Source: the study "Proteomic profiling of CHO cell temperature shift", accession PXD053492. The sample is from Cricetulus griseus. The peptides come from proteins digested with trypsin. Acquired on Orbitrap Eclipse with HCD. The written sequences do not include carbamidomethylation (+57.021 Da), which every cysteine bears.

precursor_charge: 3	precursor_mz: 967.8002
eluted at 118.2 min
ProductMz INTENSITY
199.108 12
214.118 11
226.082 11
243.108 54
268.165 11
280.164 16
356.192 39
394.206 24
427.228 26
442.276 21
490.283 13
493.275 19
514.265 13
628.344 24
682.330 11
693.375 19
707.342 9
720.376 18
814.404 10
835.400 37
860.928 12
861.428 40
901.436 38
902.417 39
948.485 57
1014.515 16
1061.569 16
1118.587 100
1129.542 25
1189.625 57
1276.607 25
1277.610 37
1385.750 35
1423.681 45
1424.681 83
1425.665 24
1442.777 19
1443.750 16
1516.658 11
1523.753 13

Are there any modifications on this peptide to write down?
None to report.

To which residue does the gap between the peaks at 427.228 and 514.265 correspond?
The difference is 87.037, which corresponds to serine (S), residue mass 87.032.

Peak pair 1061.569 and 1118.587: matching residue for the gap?
The difference is 57.018, which corresponds to glycine (G), residue mass 57.021.

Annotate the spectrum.
internal PT 199.108, b2-NH3+ 226.082, b2+ 243.108, internal PVA 268.165, b3+ 356.192, b4+ 427.228, y4+ 490.283, b5+ 514.265, b6-H2O+ 682.330, y13++ 693.375, y6+ 720.376, y7+ 835.400, y8+ 948.485, y9+ 1061.569, y10+ 1118.587, y11+ 1189.625, y13+ 1385.750, y14+ 1442.777, b14+ 1516.658

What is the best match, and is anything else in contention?
NQLASWSDPTEETGPVAGILDTETLEK - 99%
Likely co-fragmented peptide: VNPTVFFDISADGEPLGR/2 at m/z 967.48, with b2+ 214.118, y4+ 442.276, y8+ 814.404, y9+ 901.436, y10+ 1014.515, y11+ 1129.542, y12+ 1276.607, y13+ 1423.681